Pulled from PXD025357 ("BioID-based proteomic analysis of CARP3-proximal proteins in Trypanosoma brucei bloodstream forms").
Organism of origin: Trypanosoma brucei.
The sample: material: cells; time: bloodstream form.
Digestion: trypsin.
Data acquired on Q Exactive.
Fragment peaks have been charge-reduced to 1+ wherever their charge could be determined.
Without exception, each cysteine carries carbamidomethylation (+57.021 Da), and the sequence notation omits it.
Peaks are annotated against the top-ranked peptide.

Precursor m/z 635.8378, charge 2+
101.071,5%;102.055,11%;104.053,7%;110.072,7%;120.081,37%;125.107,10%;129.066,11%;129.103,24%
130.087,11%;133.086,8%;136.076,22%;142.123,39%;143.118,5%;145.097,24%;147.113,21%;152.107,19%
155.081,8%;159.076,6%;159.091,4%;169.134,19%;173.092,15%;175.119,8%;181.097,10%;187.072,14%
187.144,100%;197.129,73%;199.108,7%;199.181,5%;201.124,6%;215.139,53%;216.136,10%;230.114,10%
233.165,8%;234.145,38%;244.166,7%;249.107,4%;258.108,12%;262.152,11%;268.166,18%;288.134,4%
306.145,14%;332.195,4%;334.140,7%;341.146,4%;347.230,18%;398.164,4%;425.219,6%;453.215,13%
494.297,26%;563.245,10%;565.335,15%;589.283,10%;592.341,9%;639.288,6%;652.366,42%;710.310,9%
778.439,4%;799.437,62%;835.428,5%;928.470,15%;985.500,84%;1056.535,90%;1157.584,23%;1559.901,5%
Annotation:
147.113 → y1 +K
234.145 → y2 +S
347.230 → y3 +I
494.297 → y4 +F
565.335 → y5 +A
652.366 → y6 +S
799.437 → y7 +F
928.470 → y8 +E
985.500 → y9 +G
1056.535 → y10 +A
1157.584 → y11 +T
215.139 → b2 +LT
129.103 → y1-H2O
130.087 → y1-NH3
216.136 → y2-H2O
197.129 → b2-H2O
268.166 → b3-H2O
187.144 → a2
101.071 → internal AG-CO
129.066 → internal AG
145.097 → internal TA-CO
155.081 → internal TA-H2O
159.076 → internal SA
173.092 → internal TA
187.072 → internal GE
201.124 → internal IS
230.114 → internal TAG
258.108 → internal AGE
288.134 → internal FSA-H2O
306.145 → internal FSA
332.195 → internal AFI
334.140 → internal GEF
453.215 → internal FSAF
102.055 → imm E
120.081 → imm F
Best match: LTAGEFSAFISK
Est. probability: 0.99
Other candidates: nothing close
Modified residues: none | Intensity explained: 77% | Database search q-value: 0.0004 | Protein's organism: Trypanosoma brucei | Observed mass: 1269.661 Da | Stretches of unproven order: none